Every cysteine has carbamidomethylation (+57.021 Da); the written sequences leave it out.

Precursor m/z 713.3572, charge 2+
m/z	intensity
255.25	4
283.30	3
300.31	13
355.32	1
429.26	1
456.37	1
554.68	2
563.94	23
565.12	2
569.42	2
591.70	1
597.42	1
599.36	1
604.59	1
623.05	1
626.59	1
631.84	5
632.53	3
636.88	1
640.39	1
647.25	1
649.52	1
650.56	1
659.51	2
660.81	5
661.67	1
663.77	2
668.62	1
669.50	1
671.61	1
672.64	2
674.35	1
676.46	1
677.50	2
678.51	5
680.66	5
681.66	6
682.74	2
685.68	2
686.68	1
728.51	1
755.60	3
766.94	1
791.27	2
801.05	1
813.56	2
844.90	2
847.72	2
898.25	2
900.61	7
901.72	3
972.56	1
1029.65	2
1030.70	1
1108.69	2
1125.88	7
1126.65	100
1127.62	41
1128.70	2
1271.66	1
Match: YK(+8)PESDELTAEK(+8)
How sure: confident
Theoretical neutral mass: 1424.7006 Da
Precursor error: -0.5 ppm
Matched intensity: 68%
Cleavages seen: 4 of 11
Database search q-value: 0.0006
Neutral mass: 1424.700 Da
Ion assignments:
255.25	4	none
283.30	3	b2-NH3
300.31	13	b2
355.32	1	none
429.26	1	none
456.37	1	none
554.68	2	none
563.94	23	y10(2+)
565.12	2	none
569.42	2	y5
591.70	1	none
597.42	1	none
599.36	1	none
604.59	1	none
623.05	1	none
626.59	1	none
631.84	5	y11(2+)
632.53	3	none
636.88	1	none
640.39	1	none
647.25	1	none
649.52	1	none
650.56	1	none
659.51	2	none
660.81	5	none
661.67	1	none
663.77	2	none
668.62	1	none
669.50	1	none
671.61	1	none
672.64	2	none
674.35	1	none
676.46	1	none
677.50	2	none
678.51	5	none
680.66	5	y6-H2O
681.66	6	none
682.74	2	none
685.68	2	none
686.68	1	none
728.51	1	none
755.60	3	none
766.94	1	none
791.27	2	none
801.05	1	none
813.56	2	none
844.90	2	none
847.72	2	none
898.25	2	none
900.61	7	y8
901.72	3	y8 M+1
972.56	1	none
1029.65	2	none
1030.70	1	none
1108.69	2	none
1125.88	7	none
1126.65	100	y10
1127.62	41	y10 M+1
1128.70	2	none
1271.66	1	none

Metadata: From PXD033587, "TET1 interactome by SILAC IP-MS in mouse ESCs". Sample: Mus musculus. Experimental condition: material: embryonic stem cells; silac mix: empty vector IP (light) vs Tet1 FLAG IP (heavy). The digesting enzyme was trypsin. The mass spectrometer used was LTQ Orbitrap Velos, with CID as the fragmentation method. MS2 resolution: low (0.5 m/z tolerance).